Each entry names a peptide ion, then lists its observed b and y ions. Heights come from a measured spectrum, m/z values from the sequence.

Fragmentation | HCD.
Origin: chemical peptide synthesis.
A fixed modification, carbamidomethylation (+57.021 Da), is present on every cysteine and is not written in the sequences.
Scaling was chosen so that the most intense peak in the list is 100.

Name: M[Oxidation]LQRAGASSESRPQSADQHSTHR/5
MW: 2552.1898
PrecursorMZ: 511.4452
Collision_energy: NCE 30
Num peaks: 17
175.119 29 y1
273.147 25 b4²⁺
337.176 36 b6²⁺
372.695 21 b7²⁺
383.191 70 y6²⁺
413.226 29 y3
500.258 67 y4
502.910 87 y13³⁺
545.924 72 y14³⁺
574.935 100 y15³⁺
603.946 69 y16³⁺
627.625 35 y17³⁺
632.295 15 y11²⁺
637.316 16 y5
646.632 47 y18³⁺
744.382 19 b7
765.375 21 y6

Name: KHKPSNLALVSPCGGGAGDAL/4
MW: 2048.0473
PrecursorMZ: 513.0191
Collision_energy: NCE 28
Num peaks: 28
132.102 100 y1
203.139 24 y2
266.161 10 b2
392.568 3 b11³⁺
394.256 3 b3
403.238 5 b7²⁺
438.756 28 b8²⁺
478.262 2 b13³⁺
497.270 5 b14³⁺
516.277 15 b15³⁺
535.284 19 b16³⁺
544.832 75 b10²⁺
558.963 2 b17³⁺
588.348 99 b11²⁺
617.289 4 y8
636.875 5 b12²⁺
716.890 18 b13²⁺
745.401 11 b14²⁺
773.912 10 b15²⁺
802.422 40 b16²⁺
805.468 3 b7
837.941 5 b17²⁺
866.452 4 b18²⁺
876.505 7 b8
923.965 22 b19²⁺
989.589 8 b9
1088.657 9 b10
1175.690 7 b11

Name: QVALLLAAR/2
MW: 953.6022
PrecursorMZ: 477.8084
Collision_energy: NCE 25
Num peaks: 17
175.119 4 y1
228.134 20 b2
246.156 8 y2
272.184 3 y5²⁺
299.171 9 b3
317.193 30 y3
328.726 3 y6²⁺
364.245 2 y7²⁺
412.255 4 b4
430.277 71 y4
525.340 2 b5
543.361 80 y5
638.424 1 b6
656.445 28 y6
709.461 1 b7
727.482 100 y7
826.551 6 y8

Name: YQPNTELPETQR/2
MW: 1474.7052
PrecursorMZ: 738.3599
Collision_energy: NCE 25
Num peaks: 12
175.119 1 y1
292.129 28 b2
404.225 1 y3
592.799 100 y10²⁺
630.321 19 y5
733.315 1 b6
743.405 8 y6
846.399 2 b7
872.447 6 y7
973.495 6 y8
1087.538 2 y9
1184.591 61 y10

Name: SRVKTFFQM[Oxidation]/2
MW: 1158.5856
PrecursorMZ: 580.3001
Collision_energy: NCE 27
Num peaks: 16
166.053 80 y1
244.140 8 b2
294.112 40 y2
343.209 8 b3
360.214 4 b6²⁺
433.748 5 b7²⁺
441.180 22 y3
471.304 34 b4
497.777 54 b8²⁺
588.249 10 y4
689.296 12 y5
719.420 46 b6
817.391 4 y6
866.488 100 b7
916.460 9 y7
994.547 74 b8

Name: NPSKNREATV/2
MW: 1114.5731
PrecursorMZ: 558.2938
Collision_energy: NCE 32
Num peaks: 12
118.086 20 y1
212.103 22 b2
219.134 23 y2
449.230 11 b8²⁺
452.746 19 y8²⁺
499.754 11 b9²⁺
501.272 100 y9²⁺
541.273 5 b5
689.358 37 y6
817.453 41 y7
904.485 47 y8
1001.537 13 y9

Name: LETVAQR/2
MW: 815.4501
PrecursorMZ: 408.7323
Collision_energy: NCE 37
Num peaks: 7
175.119 51 y1
243.134 23 b2
303.178 9 y2
374.215 46 y3
473.283 26 y4
574.331 100 y5
703.373 31 y6

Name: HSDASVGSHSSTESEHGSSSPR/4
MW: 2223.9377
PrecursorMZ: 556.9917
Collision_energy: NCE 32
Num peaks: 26
225.098 98 b2
364.178 53 y7²⁺
428.699 10 y8²⁺
439.691 12 b9²⁺
446.236 9 y4
472.215 21 y9²⁺
483.207 11 b10²⁺
495.550 21 y14³⁺
498.194 8 b5
533.268 25 y5
543.568 12 y16³⁺
545.893 10 b16³⁺
576.591 15 y17³⁺
587.260 10 y11²⁺
590.289 96 y6
629.281 20 y19³⁺
630.776 40 y12²⁺
641.768 13 b13²⁺
667.623 100 y20³⁺
674.292 68 y13²⁺
696.634 24 y21³⁺
727.348 15 y7
741.316 39 b8
742.822 15 y14²⁺
749.806 18 b15²⁺
814.848 24 y16²⁺

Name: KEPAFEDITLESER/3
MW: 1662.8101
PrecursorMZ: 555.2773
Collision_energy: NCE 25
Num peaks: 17
175.119 10 y1
317.164 22 y5²⁺
351.676 6 b6²⁺
367.688 23 y6²⁺
391.194 32 y3
409.190 10 b7²⁺
426.235 8 b4
516.256 39 b9²⁺
520.236 100 y4
573.303 13 b5
633.320 67 y5
637.319 8 b11²⁺
702.346 9 b6
734.368 91 y6
817.373 71 b7
930.457 36 b8
1031.504 18 b9

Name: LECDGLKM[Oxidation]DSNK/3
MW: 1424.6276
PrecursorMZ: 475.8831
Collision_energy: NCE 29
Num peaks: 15
131.081 2 y2²⁺
147.113 13 y1
243.134 27 b2
348.188 11 y3
369.676 3 y6²⁺
403.165 2 b3
454.729 17 y8²⁺
463.215 4 y4
512.242 6 y9²⁺
583.247 8 b10²⁺
592.258 100 y10²⁺
610.250 6 y5
656.779 71 y11²⁺
738.345 5 y6
908.451 3 y8